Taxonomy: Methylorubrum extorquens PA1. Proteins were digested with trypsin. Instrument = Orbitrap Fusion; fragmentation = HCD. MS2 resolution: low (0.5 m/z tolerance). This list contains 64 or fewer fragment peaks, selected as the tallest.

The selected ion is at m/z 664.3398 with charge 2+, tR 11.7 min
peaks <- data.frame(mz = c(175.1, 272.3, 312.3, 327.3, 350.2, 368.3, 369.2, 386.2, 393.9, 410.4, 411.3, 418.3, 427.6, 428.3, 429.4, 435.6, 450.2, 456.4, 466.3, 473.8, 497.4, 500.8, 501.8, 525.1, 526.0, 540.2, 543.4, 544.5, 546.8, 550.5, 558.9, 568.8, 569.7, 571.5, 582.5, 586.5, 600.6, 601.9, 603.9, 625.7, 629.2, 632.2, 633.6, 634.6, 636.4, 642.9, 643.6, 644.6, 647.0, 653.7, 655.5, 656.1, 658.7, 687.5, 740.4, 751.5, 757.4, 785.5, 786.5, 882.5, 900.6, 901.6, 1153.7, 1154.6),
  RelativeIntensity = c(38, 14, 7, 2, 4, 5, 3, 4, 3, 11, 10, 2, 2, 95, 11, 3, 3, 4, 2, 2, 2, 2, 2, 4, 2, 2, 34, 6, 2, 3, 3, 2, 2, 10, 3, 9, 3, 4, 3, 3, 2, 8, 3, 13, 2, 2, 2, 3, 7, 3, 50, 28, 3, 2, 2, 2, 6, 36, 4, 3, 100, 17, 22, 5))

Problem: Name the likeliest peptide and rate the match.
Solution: AVREDVDDPRR
Posterior probability: 0.99

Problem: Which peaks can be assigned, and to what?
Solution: 175.1 [y1], 428.3 [y3], 543.4 [y4], 327.3 [b3], 456.4 [b4], 571.5 [b5], 785.5 [b7], 900.6 [b8], 1153.7 [b10], 410.4 [y3-H2O], 740.4 [y6-NH3], 882.5 [b8-H2O], 655.5 [prec-H2O++], 429.4 [y3 M+1], 544.5 [y4 M+1], 786.5 [b7 M+1], 901.6 [b8 M+1], 1154.6 [b10 M+1]